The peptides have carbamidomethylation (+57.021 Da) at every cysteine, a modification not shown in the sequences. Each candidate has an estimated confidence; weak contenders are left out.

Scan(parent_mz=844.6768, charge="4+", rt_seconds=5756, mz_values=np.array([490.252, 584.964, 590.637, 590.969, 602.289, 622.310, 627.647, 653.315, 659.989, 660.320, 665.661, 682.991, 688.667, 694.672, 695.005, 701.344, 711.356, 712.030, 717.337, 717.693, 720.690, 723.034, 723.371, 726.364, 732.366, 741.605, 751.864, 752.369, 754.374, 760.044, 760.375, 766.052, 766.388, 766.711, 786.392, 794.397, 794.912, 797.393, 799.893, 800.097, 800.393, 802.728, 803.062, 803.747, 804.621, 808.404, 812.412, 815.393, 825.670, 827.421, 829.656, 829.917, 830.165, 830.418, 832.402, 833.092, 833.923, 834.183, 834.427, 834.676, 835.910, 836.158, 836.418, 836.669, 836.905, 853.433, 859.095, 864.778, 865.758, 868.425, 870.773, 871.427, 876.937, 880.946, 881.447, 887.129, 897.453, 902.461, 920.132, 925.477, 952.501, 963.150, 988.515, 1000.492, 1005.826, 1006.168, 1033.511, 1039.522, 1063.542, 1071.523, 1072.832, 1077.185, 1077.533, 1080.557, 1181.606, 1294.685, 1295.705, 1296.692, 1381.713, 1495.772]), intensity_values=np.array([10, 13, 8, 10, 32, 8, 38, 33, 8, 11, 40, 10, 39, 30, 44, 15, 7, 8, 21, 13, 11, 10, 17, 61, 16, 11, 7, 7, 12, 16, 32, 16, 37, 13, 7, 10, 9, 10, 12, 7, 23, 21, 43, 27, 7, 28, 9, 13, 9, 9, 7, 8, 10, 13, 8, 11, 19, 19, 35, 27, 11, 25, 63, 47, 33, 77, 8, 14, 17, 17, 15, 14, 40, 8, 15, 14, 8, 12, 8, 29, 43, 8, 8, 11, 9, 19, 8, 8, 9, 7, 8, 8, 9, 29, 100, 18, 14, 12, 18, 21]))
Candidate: (+43.01)-RATTEDRNTALETLHQNSITQVSIYEVDK
Match confidence: 50%
Precursor neutral mass: 3374.678 Da
Fragment ions:
m/z 490.252: y4
m/z 584.964: b15+++
m/z 602.289: b5
m/z 627.647: b16+++
m/z 653.315: y5
m/z 665.661: b17+++
m/z 694.672: b18+++
m/z 695.005: b18+++ isotope
m/z 701.344: b12++
m/z 732.366: b19+++
m/z 751.864: b13++
m/z 752.369: b13++ isotope
m/z 766.052: b20+++
m/z 766.388: b20+++ isotope
m/z 799.893: b14-NH3++
m/z 800.393: b14-NH3++ isotope
m/z 808.404: b14++
m/z 812.412: y14++
m/z 853.433: y7
m/z 868.425: b15-NH3++
m/z 870.773: b23+++
m/z 876.937: b15++
m/z 880.946: y15++
m/z 881.447: y15++ isotope
m/z 887.129: y23+++
m/z 925.477: y24+++
m/z 952.501: y8
m/z 1005.826: b26+++
m/z 1006.168: b26+++ isotope
m/z 1063.542: y9-NH3
m/z 1077.185: b28+++
m/z 1080.557: y9
m/z 1181.606: y10
m/z 1294.685: y11
m/z 1381.713: y12
m/z 1495.772: y13

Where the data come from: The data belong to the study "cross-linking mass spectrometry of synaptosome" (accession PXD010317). Sample from Mus musculus. The peptides result from digestion with trypsin. Instrument: LTQ Orbitrap Elite; fragmentation: CID.